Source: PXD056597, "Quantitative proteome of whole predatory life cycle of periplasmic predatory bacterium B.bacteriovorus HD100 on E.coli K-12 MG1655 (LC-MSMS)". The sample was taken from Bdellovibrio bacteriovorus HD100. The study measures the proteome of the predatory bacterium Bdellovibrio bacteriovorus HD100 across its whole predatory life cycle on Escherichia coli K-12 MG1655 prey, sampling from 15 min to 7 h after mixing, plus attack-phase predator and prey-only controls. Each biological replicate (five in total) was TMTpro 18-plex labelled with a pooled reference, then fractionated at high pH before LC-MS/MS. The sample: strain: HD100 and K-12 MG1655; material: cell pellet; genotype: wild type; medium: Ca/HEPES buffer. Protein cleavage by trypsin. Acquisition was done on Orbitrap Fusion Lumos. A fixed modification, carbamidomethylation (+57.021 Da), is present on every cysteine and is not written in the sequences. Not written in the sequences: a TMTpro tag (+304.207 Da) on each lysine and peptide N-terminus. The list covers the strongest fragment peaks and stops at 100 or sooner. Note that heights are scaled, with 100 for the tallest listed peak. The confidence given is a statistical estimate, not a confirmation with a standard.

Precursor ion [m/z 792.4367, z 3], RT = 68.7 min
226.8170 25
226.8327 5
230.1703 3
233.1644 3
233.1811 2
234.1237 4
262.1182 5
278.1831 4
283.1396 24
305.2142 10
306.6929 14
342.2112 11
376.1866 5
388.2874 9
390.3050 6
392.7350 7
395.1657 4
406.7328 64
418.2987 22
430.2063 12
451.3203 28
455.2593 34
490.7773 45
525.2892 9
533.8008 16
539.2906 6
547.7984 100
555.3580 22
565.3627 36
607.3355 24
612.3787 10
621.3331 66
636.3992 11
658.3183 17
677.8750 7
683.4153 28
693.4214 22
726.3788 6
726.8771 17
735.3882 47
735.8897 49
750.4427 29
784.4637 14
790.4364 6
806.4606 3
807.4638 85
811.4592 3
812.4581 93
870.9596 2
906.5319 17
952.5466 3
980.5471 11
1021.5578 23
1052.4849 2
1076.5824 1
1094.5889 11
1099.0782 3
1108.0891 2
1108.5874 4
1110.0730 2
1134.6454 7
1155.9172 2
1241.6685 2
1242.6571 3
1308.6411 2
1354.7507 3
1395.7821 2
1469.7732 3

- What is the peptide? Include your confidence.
  1. LHGAEPANFLDVGGGANK, 99%

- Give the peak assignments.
  - 234.12: int NF-28
- 262.12: int NF
- 278.18: b2(2+)
- 283.14: int PAN
- 305.21: intact tag
- 306.69: b3(2+)
- 342.21: b4(2+)
- 376.19: int FLD
- 390.31: a1
- 395.17: int HGAE
- 406.73: b5(2+)
- 418.30: b1
- 430.21: int PANF
- 451.32: y1
- 455.26: b6(2+)
- 490.78: b7(2+)
- 539.29: b8-17(2+)
- 547.80: b8(2+)
- 555.36: b2
- 565.36: y2
- 612.38: b3
- 621.33: b9(2+)
- 636.40: y3
- 658.32: int PANFLD
- 677.88: b10(2+)
- 683.42: b4
- 693.42: y4
- 726.38: b11-18(2+)
- 726.88: b11-17(2+)
- 735.39: b11(2+)
- 735.89: b11(2+) isotope
- 750.44: y5
- 784.46: a5
- 790.44: y6-17
- 807.46: y6
- 812.46: b5
- 906.53: y7
- 952.55: a7
- 980.55: b7
- 1021.56: y8
- 1076.58: b8-18
- 1094.59: b8
- 1134.65: y9
- 1241.67: b9
- 1354.75: b10
- 1469.77: b11

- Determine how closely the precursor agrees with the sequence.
  The calculated m/z comes out at 792.4370, for an error of -0.3 ppm.

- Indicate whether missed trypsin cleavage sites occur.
  No missed sites.